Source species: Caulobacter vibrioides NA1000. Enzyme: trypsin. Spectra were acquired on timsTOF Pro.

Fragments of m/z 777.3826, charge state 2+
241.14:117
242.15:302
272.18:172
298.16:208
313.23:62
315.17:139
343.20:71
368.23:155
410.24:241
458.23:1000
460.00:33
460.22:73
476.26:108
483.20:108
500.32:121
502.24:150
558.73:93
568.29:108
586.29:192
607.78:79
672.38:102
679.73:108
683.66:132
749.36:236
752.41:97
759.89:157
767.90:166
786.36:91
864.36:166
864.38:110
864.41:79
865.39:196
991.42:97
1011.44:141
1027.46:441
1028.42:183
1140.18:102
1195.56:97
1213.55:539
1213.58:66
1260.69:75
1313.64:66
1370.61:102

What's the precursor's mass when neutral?
1552.751 Da, which is the difference m/z − 1.00728 multiplied by 2.

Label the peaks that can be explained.
b3 at 242.15 | internal AGVS at 315.17 | internal GVSV at 343.20 | b5-H2O at 410.24 | y4 at 458.23 | y5-H2O at 568.29 | y5 at 586.29 | b7-H2O at 672.38 | y6 at 749.36 | y7 at 864.38 | y8 at 1027.46 | y10 at 1213.55

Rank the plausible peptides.
IAGVSVYDYQGEPR (confident, 99%)